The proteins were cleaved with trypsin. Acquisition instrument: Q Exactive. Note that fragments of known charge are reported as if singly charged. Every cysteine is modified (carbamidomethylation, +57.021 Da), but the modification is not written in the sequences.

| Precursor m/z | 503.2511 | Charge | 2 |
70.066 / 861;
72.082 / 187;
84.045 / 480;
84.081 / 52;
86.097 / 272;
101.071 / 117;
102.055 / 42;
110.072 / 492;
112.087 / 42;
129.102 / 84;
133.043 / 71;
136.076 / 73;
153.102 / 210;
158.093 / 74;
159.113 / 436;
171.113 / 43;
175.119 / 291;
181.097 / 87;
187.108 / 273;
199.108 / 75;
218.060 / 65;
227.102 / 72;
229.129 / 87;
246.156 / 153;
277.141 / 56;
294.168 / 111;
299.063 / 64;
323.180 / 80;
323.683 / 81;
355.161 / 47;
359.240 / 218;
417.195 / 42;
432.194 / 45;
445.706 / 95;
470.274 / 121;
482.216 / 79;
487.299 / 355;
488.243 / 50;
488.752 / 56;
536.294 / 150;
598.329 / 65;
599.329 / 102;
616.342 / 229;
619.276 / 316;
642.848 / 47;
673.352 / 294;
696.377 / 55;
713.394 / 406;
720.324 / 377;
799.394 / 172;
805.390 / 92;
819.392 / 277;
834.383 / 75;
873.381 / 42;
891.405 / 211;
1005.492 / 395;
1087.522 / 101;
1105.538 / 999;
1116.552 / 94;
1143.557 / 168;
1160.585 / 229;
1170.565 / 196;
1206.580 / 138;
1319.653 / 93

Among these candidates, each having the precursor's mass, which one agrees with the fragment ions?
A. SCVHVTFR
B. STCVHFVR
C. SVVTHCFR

Select C (SVVTHCFR).

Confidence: 99%
Identified fragments: Imm-V at 72.08, Imm-H at 110.07, Imm-R-NH3 at 112.09, Imm-C(cam) at 133.04, y1-NH3 at 158.09, a2 at 159.11, y1 at 175.12, b2 at 187.11, y3 at 482.22, y4 at 619.28, y5 at 720.32, y6 at 819.39, precursor at 1005.49